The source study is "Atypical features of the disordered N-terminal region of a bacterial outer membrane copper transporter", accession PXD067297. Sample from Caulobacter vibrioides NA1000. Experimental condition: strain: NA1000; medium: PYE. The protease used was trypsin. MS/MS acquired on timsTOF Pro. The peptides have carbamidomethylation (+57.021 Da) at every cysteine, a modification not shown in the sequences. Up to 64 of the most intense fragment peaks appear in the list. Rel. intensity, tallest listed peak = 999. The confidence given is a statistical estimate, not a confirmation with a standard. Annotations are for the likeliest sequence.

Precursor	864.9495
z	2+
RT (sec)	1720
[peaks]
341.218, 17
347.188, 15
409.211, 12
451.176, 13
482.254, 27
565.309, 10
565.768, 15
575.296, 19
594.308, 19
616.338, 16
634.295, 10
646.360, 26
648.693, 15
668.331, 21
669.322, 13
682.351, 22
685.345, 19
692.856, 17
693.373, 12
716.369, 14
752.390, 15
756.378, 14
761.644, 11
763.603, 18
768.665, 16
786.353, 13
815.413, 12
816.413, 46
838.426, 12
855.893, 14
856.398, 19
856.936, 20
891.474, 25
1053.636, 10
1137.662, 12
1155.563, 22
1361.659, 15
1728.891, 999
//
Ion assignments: 347.188 (y3); 668.331 (y6); 838.426 (y8); 716.369 (y14(2+)); 815.413 (y16(2+)); 891.474 (b9); 756.378 (b15(2+)); 575.296 (b6-H2O); 1728.891 (p)
Call: VPTAHSVAQVASYAEAK (confidence 0.90)
Precursor error: +0.1 ppm; Intensity explained: 69%; Backbone bonds with an ion: 6 of 16; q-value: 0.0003; Protein: Prolyl 4-hydroxylase, alpha subunit (CCNA_02912, A0A0H3CBT9); Protein's organism: Caulobacter vibrioides; Residues whose order the peaks leave open: P2-T3, A4-Q9, V10-A11, S12-A14, A16-K17